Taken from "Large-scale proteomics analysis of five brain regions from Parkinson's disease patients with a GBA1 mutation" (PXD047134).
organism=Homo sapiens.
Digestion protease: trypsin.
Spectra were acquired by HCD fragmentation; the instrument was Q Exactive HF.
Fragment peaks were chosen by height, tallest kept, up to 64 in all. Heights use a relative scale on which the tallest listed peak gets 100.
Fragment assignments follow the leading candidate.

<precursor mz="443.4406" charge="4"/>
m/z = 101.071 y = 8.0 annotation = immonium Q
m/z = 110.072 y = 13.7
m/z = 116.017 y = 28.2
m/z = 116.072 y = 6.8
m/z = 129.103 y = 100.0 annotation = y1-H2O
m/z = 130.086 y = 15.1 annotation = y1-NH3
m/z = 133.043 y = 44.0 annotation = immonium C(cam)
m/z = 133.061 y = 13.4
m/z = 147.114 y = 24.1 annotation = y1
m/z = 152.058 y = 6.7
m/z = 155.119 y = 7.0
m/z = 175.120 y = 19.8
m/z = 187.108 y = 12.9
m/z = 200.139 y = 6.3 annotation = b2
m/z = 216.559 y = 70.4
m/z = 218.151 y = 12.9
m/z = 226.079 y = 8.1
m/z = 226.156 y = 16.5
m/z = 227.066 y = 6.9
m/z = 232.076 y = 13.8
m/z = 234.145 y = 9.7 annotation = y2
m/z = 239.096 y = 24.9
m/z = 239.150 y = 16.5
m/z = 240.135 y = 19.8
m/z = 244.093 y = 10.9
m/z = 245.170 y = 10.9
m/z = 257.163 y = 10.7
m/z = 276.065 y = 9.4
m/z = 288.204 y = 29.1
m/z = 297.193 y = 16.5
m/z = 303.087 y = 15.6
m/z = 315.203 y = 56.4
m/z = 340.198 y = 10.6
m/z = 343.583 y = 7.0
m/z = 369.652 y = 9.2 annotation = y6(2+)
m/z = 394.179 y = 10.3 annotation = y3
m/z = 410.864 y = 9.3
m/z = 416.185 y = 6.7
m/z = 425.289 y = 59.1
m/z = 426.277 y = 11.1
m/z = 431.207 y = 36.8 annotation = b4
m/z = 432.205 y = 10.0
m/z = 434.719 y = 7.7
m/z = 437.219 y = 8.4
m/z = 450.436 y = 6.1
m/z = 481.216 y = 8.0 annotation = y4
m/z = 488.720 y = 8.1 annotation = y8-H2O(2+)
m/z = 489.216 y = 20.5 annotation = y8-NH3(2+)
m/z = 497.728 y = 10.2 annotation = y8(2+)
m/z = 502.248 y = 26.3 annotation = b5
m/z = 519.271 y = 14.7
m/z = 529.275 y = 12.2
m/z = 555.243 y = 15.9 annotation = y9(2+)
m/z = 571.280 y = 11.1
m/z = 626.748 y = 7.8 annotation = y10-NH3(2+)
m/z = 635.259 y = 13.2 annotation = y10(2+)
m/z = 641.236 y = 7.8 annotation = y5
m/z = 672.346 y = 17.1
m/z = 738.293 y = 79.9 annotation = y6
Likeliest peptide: KAAC(+57.02)AC(+57.02)DQKPC(+57.02)SC(+57.02)SK
ID confidence: 99%
Molecular formula: C67H115N23O25S4; Monoisotopic mass: 1769.7317 Da; Bonds covered: 11 of 14; From protein: Glutamate decarboxylase 2 (GAD2, Q05329); Taxon: Homo sapiens; Precursor neutral mass: 1769.733 Da; Order taken from the database: K1-A2, A3-C4, Q8-K9